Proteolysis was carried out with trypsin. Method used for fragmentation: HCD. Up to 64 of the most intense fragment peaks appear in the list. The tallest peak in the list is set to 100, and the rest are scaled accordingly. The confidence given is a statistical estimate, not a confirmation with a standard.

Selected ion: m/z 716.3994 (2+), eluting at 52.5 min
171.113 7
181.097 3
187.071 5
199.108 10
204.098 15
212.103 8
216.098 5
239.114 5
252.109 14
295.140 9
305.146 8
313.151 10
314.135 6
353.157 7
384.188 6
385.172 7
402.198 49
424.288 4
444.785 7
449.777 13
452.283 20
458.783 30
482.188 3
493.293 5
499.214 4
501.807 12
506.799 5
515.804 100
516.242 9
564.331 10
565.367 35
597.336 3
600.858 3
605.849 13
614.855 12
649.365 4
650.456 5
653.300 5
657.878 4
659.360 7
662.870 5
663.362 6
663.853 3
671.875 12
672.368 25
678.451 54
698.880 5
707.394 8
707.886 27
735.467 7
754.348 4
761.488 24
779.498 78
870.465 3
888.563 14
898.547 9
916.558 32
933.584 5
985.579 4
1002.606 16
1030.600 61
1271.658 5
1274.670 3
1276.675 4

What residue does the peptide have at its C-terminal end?
A, alanine.

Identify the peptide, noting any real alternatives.
(+304.21)-FLITHNPTNA
Assignment confidence: near certain, 99%

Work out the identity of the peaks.
515.804 b6(2+), 779.498 b4, 1030.600 b6, 678.451 b3, 402.198 y4, 565.367 b2, 916.558 b5, 458.783 b5(2+), 707.886 p-NH3(2+), 761.488 b4-H2O, 452.283 b1, 1002.606 a6, 204.098 y2, 252.109 internal HN, 888.563 a5, 449.777 b5-H2O(2+), 605.849 b8-H2O(2+), 671.875 b9(2+), 614.855 b8(2+), 199.108 internal PT, 564.331 b7(2+), 313.151 internal NPT, 516.242 y5, 898.547 b5-H2O, 295.140 internal NPT-H2O, 707.394 p-H2O(2+), 305.146 y3, 212.103 internal NP, 385.172 y4-NH3, 171.113 internal PT-CO, 353.157 internal THN, 663.362 b9-NH3(2+), 384.188 y4-H2O, 239.114 internal TH, 187.071 y2-NH3, 216.098 internal TN, 653.300 y6, 650.456 a3, 662.870 b9-H2O(2+), 506.799 b6-H2O(2+), 424.288 a1, 754.348 y7, 499.214 y5-NH3, 181.097 internal PT-H2O